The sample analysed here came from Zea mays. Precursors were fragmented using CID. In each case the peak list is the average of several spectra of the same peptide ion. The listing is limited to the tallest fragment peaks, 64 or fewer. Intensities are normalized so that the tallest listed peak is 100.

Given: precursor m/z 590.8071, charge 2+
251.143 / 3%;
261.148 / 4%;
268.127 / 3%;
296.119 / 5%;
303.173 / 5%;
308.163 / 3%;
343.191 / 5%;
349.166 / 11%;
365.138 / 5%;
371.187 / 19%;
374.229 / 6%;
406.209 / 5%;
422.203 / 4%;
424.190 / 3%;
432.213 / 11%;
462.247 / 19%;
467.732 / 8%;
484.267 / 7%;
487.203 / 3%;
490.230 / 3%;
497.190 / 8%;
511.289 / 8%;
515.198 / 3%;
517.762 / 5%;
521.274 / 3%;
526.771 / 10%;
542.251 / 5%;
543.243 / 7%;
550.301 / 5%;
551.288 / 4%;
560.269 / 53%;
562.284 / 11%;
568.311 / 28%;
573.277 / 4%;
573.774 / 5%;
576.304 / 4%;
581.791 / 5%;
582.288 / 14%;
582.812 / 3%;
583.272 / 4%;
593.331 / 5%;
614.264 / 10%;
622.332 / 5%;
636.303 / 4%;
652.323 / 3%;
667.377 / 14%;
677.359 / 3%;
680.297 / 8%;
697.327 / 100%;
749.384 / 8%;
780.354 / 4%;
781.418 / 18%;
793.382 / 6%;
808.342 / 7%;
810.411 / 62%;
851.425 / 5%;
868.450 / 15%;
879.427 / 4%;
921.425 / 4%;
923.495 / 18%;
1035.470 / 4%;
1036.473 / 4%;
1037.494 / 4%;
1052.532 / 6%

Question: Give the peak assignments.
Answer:
- 303.173: y3 +GAR
- 432.213: y4 +E
- 560.269: y5 +Q
- 697.327: y6 +H
- 349.166: y6^2
- 810.411: y7 +L
- 923.495: y8 +L
- 462.247: y8^2
- 1052.532: y9 +E
- 526.771: y9^2
- 562.284: y10^2 +A
- 371.187: b4
- 484.267: b5 +L
- 749.384: b7 +HQ
- 543.243: y5-NH3
- 680.297: y6-NH3
- 793.382: y7-NH3
- 517.762: y9-H2O^2
- 343.191: a4
- 581.791: precursor-H2O^2
- 582.288: precursor-NH3^2
- 251.143: int(LH)

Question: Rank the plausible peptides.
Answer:
* GAELLHQEGAR	0.99

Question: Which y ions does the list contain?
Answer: y3, y4, y5, y6, y7, y8, y9 and y10.

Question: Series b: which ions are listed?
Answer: b4, b5 and b7.